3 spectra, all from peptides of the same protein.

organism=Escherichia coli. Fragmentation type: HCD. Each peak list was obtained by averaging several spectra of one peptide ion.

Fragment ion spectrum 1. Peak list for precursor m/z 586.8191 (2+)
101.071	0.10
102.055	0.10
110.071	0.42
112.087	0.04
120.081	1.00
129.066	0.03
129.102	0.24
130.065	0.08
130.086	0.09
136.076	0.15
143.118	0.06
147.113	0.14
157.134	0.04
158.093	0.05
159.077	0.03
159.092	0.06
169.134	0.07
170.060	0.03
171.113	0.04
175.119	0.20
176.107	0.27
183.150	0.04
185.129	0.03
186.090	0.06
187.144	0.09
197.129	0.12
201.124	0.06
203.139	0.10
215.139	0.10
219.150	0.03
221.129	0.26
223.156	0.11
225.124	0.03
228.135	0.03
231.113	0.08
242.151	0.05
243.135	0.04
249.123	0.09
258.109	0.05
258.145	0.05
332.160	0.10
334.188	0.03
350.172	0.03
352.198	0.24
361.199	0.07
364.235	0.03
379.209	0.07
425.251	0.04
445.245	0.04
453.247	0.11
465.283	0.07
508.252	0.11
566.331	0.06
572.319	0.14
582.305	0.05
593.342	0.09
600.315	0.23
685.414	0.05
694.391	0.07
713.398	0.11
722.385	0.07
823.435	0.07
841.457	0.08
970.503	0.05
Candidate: FTTIHIQELA (prob. 99%)
Fragment matches:
101.071	0.10 <immonium Q>
102.055	0.10 <immonium E>
110.071	0.42 <immonium H>
112.087	0.04 <?>
120.081	1.00 <immonium F>
129.066	0.03 <?>
129.102	0.24 <?>
130.065	0.08 <?>
130.086	0.09 <?>
136.076	0.15 <?>
143.118	0.06 <?>
147.113	0.14 <?>
157.134	0.04 <?>
158.093	0.05 <?>
159.077	0.03 <?>
159.092	0.06 <?>
169.134	0.07 <?>
170.060	0.03 <?>
171.113	0.04 <?>
175.119	0.20 <?>
176.107	0.27 <?>
183.150	0.04 <?>
185.129	0.03 <y2-H2O>
186.090	0.06 <?>
187.144	0.09 <internal-TI-CO>
197.129	0.12 <internal-TI-H2O>
201.124	0.06 <?>
203.139	0.10 <y2>
215.139	0.10 <internal-TI>
219.150	0.03 <?>
221.129	0.26 <a2>
223.156	0.11 <?>
225.124	0.03 <internal-EL-H2O>
228.135	0.03 <?>
231.113	0.08 <b2-H2O>
242.151	0.05 <internal-IQ>
243.135	0.04 <internal-EL>
249.123	0.09 <b2>
258.109	0.05 <internal-QE>
258.145	0.05 <?>
332.160	0.10 <b3-H2O>
334.188	0.03 <internal-TIH-H2O>
350.172	0.03 <b3>
352.198	0.24 <internal-TIH>
361.199	0.07 <?>
364.235	0.03 <internal-IHI>
379.209	0.07 <internal-HIQ>
425.251	0.04 <?>
445.245	0.04 <b4-H2O>
453.247	0.11 <internal-TTIH>
465.283	0.07 <internal-TIHI>
508.252	0.11 <internal-HIQE>
566.331	0.06 <?>
572.319	0.14 <a5>
582.305	0.05 <b5-H2O>
593.342	0.09 <?>
600.315	0.23 <b5>
685.414	0.05 <a6>
694.391	0.07 <?>
713.398	0.11 <b6>
722.385	0.07 <?>
823.435	0.07 <?>
841.457	0.08 <b7>
970.503	0.05 <b8>

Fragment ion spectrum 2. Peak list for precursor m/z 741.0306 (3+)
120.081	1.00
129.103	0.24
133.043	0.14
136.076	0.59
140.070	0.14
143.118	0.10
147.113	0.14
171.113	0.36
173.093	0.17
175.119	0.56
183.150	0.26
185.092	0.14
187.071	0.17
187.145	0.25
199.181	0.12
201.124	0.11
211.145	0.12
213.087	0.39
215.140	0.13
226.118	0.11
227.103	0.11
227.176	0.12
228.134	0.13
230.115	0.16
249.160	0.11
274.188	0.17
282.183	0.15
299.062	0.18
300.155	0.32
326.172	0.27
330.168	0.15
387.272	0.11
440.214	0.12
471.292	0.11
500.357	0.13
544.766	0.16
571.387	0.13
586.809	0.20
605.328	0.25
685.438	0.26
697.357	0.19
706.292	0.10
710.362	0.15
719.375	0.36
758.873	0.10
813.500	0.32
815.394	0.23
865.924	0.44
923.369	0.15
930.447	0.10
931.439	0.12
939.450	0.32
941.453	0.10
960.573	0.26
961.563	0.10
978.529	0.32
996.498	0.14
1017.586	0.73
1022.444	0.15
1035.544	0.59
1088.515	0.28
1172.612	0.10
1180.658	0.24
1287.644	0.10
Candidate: ETLFTNDLDHGPYISETLR (prob. 99%)
Fragment matches:
120.081	1.00 <immonium F>
129.103	0.24 <?>
133.043	0.14 <?>
136.076	0.59 <immonium Y>
140.070	0.14 <?>
143.118	0.10 <?>
147.113	0.14 <?>
171.113	0.36 <?>
173.093	0.17 <?>
175.119	0.56 <y1>
183.150	0.26 <?>
185.092	0.14 <?>
187.071	0.17 <?>
187.145	0.25 <?>
199.181	0.12 <?>
201.124	0.11 <?>
211.145	0.12 <?>
213.087	0.39 <b2-H2O>
215.140	0.13 <?>
226.118	0.11 <?>
227.103	0.11 <?>
227.176	0.12 <?>
228.134	0.13 <?>
230.115	0.16 <?>
249.160	0.11 <?>
274.188	0.17 <?>
282.183	0.15 <?>
299.062	0.18 <?>
300.155	0.32 <?>
326.172	0.27 <b3-H2O>
330.168	0.15 <internal-ISE>
387.272	0.11 <?>
440.214	0.12 <?>
471.292	0.11 <?>
500.357	0.13 <?>
544.766	0.16 <?>
571.387	0.13 <?>
586.809	0.20 <y10++>
605.328	0.25 <y5>
685.438	0.26 <?>
697.357	0.19 <?>
706.292	0.10 <?>
710.362	0.15 <?>
719.375	0.36 <?>
758.873	0.10 <?>
813.500	0.32 <?>
815.394	0.23 <y14++>
865.924	0.44 <y15++>
923.369	0.15 <?>
930.447	0.10 <y16-H2O++>
931.439	0.12 <?>
939.450	0.32 <y16++>
941.453	0.10 <?>
960.573	0.26 <?>
961.563	0.10 <?>
978.529	0.32 <y8>
996.498	0.14 <?>
1017.586	0.73 <?>
1022.444	0.15 <?>
1035.544	0.59 <y9>
1088.515	0.28 <?>
1172.612	0.10 <y10>
1180.658	0.24 <?>
1287.644	0.10 <y11>

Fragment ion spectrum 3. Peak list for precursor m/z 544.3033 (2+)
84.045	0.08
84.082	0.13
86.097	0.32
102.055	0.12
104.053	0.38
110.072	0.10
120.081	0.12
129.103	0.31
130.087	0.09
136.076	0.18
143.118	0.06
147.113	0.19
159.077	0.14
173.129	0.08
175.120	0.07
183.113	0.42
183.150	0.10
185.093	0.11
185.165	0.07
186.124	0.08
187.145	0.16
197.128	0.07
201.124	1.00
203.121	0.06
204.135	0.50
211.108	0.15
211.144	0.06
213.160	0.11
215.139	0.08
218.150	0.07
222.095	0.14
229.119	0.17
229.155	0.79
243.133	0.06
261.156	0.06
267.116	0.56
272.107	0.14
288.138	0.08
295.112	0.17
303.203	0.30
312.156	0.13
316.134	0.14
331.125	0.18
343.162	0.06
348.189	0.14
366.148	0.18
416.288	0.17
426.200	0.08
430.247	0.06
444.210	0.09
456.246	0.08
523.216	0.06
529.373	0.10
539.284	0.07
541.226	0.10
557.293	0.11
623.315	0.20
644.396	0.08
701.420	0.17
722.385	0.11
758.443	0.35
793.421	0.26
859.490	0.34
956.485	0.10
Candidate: EVTGGDILVGK (prob. 99%)
Fragment matches:
84.045	0.08 <immonium E-H2O>
84.082	0.13 <immonium K-NH3>
86.097	0.32 <immonium L/I>
102.055	0.12 <a1>
104.053	0.38 <?>
110.072	0.10 <?>
120.081	0.12 <?>
129.103	0.31 <y1-H2O>
130.087	0.09 <y1-NH3>
136.076	0.18 <?>
143.118	0.06 <?>
147.113	0.19 <y1>
159.077	0.14 <?>
173.129	0.08 <?>
175.120	0.07 <?>
183.113	0.42 <?>
183.150	0.10 <?>
185.093	0.11 <?>
185.165	0.07 <?>
186.124	0.08 <y2-H2O>
187.145	0.16 <?>
197.128	0.07 <?>
201.124	1.00 <a2>
203.121	0.06 <?>
204.135	0.50 <y2>
211.108	0.15 <b2-H2O>
211.144	0.06 <?>
213.160	0.11 <?>
215.139	0.08 <?>
218.150	0.07 <?>
222.095	0.14 <?>
229.119	0.17 <b2>
229.155	0.79 <?>
243.133	0.06 <?>
261.156	0.06 <?>
267.116	0.56 <?>
272.107	0.14 <?>
288.138	0.08 <?>
295.112	0.17 <?>
303.203	0.30 <y3>
312.156	0.13 <b3-H2O>
316.134	0.14 <?>
331.125	0.18 <internal-TGGD>
343.162	0.06 <internal-GGDI>
348.189	0.14 <?>
366.148	0.18 <?>
416.288	0.17 <y4>
426.200	0.08 <b5-H2O>
430.247	0.06 <y9++>
444.210	0.09 <b5>
456.246	0.08 <?>
523.216	0.06 <?>
529.373	0.10 <y5>
539.284	0.07 <?>
541.226	0.10 <b6-H2O>
557.293	0.11 <?>
623.315	0.20 <?>
644.396	0.08 <y6>
701.420	0.17 <y7>
722.385	0.11 <?>
758.443	0.35 <y8>
793.421	0.26 <?>
859.490	0.34 <y9>
956.485	0.10 <?>

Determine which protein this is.
DNA-directed RNA polymerase subunit beta (rpoB, P0A8V2).

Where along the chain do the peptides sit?
ETLFTNDLDHGPYISETLR (334-352), FTTIHIQELA (828-837), EVTGGDILVGK (876-886).

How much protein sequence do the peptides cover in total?
Out of 1342 residues, 40; that is 3%.